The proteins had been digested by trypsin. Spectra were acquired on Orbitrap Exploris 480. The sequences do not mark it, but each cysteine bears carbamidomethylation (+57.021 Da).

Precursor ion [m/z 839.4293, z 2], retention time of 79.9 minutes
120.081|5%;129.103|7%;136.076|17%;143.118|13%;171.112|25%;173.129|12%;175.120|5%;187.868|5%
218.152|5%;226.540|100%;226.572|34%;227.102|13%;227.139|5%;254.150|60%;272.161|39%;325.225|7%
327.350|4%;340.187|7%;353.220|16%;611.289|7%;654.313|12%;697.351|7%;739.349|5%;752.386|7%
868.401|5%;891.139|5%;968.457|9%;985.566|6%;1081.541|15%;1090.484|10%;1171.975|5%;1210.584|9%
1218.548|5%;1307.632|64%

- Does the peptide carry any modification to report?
  No.

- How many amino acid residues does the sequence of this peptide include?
  Residue count: 15.

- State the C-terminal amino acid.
  K, that is, lysine.

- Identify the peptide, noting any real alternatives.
  AVTVPELTQQMFDAK (99%)

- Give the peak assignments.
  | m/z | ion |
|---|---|
| 1307.632 | y11 |
| 254.150 | b3-H2O |
| 272.161 | b3 |
| 171.112 | b2 |
| 353.220 | b4-H2O |
| 1081.541 | y9 |
| 227.102 | int PE |
| 143.118 | a2 |
| 968.457 | y8 |
| 1210.584 | y10 |
| 129.103 | y1-H2O |
| 340.187 | int PEL |
| 611.289 | y5 |
| 697.351 | int PELTQQ |
| 739.349 | y6 |
| 218.152 | y2 |
| 120.081 | Imm-F |

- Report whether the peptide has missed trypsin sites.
  No missed sites.

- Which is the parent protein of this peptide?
  Tubulin beta chain (DAEQUDRAFT_731138, A0A165MI46, Daedalea quercina), residues 283 to 297; it is shared, with other genes numbering 1.